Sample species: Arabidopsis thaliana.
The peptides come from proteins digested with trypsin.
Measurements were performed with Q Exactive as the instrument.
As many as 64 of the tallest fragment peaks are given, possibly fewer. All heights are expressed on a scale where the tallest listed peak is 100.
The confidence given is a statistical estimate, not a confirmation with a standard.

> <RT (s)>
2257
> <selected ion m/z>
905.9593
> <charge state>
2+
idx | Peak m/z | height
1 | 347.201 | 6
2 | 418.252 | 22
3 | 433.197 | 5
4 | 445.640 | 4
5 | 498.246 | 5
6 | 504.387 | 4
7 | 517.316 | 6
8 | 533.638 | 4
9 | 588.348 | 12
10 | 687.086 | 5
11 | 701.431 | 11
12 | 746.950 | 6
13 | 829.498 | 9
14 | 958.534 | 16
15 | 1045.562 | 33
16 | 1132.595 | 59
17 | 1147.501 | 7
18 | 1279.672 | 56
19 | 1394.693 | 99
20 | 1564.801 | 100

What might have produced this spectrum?
  VM[Oxidation]GLDFSSEQLAVAATR - firm, 99%

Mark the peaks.
y3 347.201
y5 517.316
y6 588.348
y7 701.431
y8 829.498
y9 958.534
y10 1045.562
y11 1132.595
y12 1279.672
y13 1394.693
y15 1564.801

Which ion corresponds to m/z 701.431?
The signal at m/z 701.431 is annotated y7: the last 7 residues (LAVAATR), charge 1+.